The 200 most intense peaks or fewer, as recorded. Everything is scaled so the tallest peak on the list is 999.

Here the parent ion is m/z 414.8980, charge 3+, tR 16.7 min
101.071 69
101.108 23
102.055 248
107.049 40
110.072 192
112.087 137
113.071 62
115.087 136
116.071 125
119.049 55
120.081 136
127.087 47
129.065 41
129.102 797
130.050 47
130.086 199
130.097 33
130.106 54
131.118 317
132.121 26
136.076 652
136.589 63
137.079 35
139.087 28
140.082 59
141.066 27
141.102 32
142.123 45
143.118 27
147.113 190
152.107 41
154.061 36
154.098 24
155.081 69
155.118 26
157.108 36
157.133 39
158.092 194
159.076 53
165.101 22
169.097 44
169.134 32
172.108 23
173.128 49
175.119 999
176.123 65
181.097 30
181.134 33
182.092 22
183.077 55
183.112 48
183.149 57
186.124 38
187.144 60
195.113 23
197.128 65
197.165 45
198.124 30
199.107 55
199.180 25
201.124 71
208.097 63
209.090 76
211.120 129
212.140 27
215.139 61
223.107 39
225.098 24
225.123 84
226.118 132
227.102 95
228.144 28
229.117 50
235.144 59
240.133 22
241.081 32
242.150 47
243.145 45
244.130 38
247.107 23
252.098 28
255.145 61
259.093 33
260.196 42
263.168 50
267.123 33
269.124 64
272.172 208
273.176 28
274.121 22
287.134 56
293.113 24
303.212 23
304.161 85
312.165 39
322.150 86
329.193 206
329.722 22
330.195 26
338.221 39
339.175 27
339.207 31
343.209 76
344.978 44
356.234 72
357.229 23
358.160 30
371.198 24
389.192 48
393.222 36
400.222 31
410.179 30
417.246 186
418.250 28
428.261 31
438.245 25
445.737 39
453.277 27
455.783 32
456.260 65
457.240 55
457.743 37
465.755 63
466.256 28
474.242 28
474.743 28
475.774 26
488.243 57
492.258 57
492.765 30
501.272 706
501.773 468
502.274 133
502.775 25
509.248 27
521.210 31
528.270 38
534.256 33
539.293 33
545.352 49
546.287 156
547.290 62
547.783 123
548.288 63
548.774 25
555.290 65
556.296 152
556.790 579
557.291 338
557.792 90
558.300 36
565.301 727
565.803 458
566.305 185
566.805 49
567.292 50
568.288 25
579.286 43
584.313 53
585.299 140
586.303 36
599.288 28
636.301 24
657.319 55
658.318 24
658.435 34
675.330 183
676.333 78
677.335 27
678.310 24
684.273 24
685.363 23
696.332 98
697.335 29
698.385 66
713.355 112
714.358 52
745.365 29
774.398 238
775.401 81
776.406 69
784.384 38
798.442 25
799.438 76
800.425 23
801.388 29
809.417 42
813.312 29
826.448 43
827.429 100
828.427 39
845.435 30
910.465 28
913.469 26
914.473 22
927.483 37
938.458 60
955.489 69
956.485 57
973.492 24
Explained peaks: 175.119 [y1]; 304.161 [y2]; 417.246 [y3]; 546.287 [y4]; 675.330 [y5]; 774.398 [y6]; 465.755 [y7++]; 501.272 [y8++]; 565.301 [y9++]; 242.150 [b2]; 235.144 [b4++]; 826.448 [b7]; 157.108 [y1-H2O]; 158.092 [y1-NH3]; 287.134 [y2-NH3]; 400.222 [y3-NH3]; 657.319 [y5-H2O]; 913.469 [y7-NH3]; 457.240 [y7-NH3++]; 556.296 [y9-H2O++]; 556.790 [y9-NH3++]; 225.123 [b2-NH3]; 809.417 [b7-NH3]; 798.442 [a7]; 358.160 [int(VEE)]; 456.260 [int(ARVE)]; 101.071 [immonium Q]; 102.055 [immonium E]; 112.087 [immonium R-NH3]; 176.123 [y1 isotope]; 418.250 [y3 isotope]; 457.743 [y7-NH3++ isotope]; 466.256 [y7++ isotope]; 501.773 [y8++ isotope]; 502.274 [y8++ 2nd isotope]; 502.775 [y8++ 3rd isotope]; 547.290 [y4 isotope]; 557.291 [y9-NH3++ isotope]; 557.792 [y9-NH3++ 2nd isotope]; 565.803 [y9++ isotope]; 566.305 [y9++ 2nd isotope]; 566.805 [y9++ 3rd isotope]; 658.318 [y5-H2O isotope]; 676.333 [y5 isotope]; 677.335 [y5 2nd isotope]; 775.401 [y6 isotope]; 776.406 [y6 2nd isotope]; 914.473 [y7-NH3 isotope]
Ranked matches:
#1 LQARVEELER: 99%
Molecular formula: C52H91N17O18 | Error: -0.5 ppm | Species: Homo sapiens | Neutral mass: 1241.672 Da | Order not fixed by the main ion series: none

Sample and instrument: The specimen is from Homo sapiens. The sample: material: peripheral blood mononuclear cells; treatment: inflammatory stimulation plus dexamethasone; extract: nuclear proteins; method: Q Exactive LC-MS/MS. Proteins were digested with trypsin. Fragmentation used: HCD.